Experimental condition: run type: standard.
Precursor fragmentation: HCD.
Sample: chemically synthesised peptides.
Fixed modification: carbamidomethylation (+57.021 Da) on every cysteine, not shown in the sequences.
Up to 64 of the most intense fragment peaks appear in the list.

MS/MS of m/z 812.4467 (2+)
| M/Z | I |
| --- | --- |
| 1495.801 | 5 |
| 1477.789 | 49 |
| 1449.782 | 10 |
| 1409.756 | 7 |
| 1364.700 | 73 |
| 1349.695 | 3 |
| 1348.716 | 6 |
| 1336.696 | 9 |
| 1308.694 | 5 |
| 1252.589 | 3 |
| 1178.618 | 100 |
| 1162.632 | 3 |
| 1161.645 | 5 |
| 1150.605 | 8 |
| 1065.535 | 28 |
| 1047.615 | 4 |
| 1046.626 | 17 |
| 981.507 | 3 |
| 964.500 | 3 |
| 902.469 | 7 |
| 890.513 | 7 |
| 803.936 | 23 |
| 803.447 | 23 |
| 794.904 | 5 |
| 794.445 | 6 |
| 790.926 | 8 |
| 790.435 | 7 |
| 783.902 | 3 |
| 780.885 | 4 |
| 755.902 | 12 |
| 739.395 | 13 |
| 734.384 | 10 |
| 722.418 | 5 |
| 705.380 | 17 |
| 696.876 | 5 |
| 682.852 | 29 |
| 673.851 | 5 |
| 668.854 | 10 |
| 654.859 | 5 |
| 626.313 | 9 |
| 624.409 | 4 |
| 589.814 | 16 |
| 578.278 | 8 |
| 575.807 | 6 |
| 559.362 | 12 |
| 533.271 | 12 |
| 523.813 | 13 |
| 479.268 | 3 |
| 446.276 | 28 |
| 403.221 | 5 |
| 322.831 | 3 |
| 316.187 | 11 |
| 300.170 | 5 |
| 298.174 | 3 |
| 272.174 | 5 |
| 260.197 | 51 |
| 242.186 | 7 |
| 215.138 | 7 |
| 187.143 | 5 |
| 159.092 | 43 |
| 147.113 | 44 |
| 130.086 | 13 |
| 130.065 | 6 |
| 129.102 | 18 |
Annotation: 129.102 [y1-18]; 130.086 [y1-17]; 147.113 [y1]; 159.092 [Imm-W]; 187.143 [a2]; 215.138 [b2]; 242.186 [y2-18]; 260.197 [y2]; 272.174 [int LW-28]; 298.174 [b3-18]; 300.170 [int LW]; 316.187 [b3]; 446.276 [y3]; 523.813 [y8^2+]; 533.271 [b9^2+]; 559.362 [y4]; 578.278 [b5]; 589.814 [b10^2+]; 654.859 [y10^2+]; 673.851 [b11-18^2+]; 682.852 [b11^2+]; 696.876 [y11-17^2+]; 705.380 [y11^2+]; 722.418 [y5]; 734.384 [b6]; 739.395 [b12^2+]; 755.902 [y12^2+]; 803.447 [precursor-18^2+]; 803.936 [precursor-17^2+]; 890.513 [y7]; 902.469 [b8]; 1065.535 [b9]; 1161.645 [y9]; 1178.618 [b10]; 1308.694 [y10]; 1336.696 [a11]; 1364.700 [b11]; 1409.756 [y11]; 1449.782 [a12]; 1477.789 [b12]
ID: ITTFDRPAYLWLK [99%]
Theoretical neutral mass: 1622.8821 Da | Mass error: -2.0 ppm | Observed mass: 1622.879 Da | Order taken from the database: P7-A8